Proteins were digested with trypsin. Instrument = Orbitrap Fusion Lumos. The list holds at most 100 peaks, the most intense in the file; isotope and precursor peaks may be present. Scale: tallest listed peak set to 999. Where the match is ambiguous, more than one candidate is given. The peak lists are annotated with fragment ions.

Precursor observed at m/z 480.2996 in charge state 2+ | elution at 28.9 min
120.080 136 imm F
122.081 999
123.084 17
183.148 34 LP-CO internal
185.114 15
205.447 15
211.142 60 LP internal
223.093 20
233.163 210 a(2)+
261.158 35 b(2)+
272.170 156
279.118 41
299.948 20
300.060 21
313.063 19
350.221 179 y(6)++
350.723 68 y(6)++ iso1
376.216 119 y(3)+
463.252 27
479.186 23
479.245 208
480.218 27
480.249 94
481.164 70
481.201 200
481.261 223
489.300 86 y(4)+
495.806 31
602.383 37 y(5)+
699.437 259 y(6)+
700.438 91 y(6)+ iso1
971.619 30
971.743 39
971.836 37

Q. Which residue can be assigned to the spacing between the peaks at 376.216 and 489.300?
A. A gap of 113.084 fits leucine or isoleucine (L/I), residue mass 113.084.

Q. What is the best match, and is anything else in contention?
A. FLPLITQK 0.99

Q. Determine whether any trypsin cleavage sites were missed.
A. Count: 0.

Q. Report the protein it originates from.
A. Uncharacterized protein (SS50377_23765, A0A9P8RYI1), residues 409 to 416; it is shared, with other genes numbering 1.

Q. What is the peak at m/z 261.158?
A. m/z 261.158 is due to b(2)+, that is, the first 2 residues (FL), charge 1+.

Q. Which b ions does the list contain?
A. b2.